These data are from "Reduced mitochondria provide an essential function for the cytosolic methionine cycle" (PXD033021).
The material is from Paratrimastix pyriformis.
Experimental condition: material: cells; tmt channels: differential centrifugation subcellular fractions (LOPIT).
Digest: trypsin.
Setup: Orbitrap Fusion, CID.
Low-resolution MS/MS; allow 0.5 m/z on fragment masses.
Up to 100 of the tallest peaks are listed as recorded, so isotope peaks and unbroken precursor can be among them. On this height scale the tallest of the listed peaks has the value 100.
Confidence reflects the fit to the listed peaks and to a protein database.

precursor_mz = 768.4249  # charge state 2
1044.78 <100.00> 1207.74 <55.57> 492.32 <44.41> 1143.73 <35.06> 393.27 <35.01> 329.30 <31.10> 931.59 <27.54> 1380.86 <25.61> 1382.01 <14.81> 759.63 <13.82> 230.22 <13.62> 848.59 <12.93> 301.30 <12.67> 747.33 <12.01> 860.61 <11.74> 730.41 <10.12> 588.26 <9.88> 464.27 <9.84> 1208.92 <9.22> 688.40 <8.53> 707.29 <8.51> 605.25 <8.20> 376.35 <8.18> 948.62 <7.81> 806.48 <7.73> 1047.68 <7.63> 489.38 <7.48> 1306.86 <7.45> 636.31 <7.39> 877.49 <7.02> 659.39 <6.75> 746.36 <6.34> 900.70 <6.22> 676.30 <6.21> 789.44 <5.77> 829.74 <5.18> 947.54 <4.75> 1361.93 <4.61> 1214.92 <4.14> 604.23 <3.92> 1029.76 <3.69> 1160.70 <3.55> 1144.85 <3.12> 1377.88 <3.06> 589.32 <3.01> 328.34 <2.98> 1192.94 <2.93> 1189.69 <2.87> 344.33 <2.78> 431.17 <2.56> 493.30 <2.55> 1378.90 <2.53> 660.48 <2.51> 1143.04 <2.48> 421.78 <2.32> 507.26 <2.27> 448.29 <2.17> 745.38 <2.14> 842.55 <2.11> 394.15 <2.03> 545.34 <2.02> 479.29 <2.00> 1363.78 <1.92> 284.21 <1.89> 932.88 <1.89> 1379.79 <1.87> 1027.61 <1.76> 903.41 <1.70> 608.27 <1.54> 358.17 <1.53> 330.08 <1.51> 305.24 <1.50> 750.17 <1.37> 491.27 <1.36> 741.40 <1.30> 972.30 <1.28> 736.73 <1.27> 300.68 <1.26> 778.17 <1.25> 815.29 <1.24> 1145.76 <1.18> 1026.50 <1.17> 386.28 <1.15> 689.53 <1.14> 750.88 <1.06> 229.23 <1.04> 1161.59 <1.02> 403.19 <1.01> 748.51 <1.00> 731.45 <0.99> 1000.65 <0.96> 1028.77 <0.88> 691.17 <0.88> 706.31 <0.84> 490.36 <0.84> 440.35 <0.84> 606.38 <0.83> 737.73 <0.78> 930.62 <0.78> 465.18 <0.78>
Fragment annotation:
393.27	y(3)
605.25	y(5)
676.30	y(6)
747.33	y(7)
848.59	y(8)
947.54	y(9)
1044.78	y(10)
1207.74	y(11)
329.30	b(1)
492.32	b(2)
688.40	b(4)
789.44	b(5)
860.61	b(6)
931.59	b(7)
1143.73	b(9)
1361.93	b(11)
376.35	y(3)-NH3
588.26	y(5)-NH3
659.39	y(6)-NH3
730.41	y(7)-NH3
1189.69	y(11)-H2O
842.55	b(6)-H2O
301.30	a(1)
464.27	a(2)
759.63	precursor-H2O^2+
394.15	y(3) isotope
493.30	b(2) isotope
606.38	y(5) isotope
689.53	b(4) isotope
731.45	y(7)-NH3 isotope
748.51	y(7) isotope
1144.85	b(9) isotope
1208.92	y(11) isotope
Peptide call: (tmt)-VYPVTAAPDAFR (99%)
Modified residues: a TMT 6/10/11-plex tag on the N-terminus | Molecular formula: C69[13C]4H111N16[15N]O19 | Monoisotopic mass: 1534.8347 Da | Precursor error: +0.4 ppm | Intensity explained: 69% | Backbone bonds with an ion: 9 of 11 | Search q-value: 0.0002